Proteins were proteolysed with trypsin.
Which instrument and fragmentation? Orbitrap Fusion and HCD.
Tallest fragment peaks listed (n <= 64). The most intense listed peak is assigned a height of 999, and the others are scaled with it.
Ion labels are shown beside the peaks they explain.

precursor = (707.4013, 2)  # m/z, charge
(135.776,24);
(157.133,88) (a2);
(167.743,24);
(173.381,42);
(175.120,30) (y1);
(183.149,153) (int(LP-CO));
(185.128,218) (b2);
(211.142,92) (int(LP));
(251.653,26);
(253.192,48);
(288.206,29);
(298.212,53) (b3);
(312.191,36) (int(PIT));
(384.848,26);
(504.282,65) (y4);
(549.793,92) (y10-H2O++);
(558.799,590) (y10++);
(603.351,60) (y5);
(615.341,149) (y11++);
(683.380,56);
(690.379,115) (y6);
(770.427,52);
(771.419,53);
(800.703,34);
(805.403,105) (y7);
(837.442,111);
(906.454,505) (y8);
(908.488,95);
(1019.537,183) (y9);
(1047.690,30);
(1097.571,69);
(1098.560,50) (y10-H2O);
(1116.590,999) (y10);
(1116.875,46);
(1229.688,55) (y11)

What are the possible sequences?
* ALLPITDSVLSER (99%)

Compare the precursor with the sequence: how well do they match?
Taking 707.4010 as the calculated m/z, the error equals +0.4 ppm.

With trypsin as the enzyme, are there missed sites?
No, none.

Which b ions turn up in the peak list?
b2 and b3.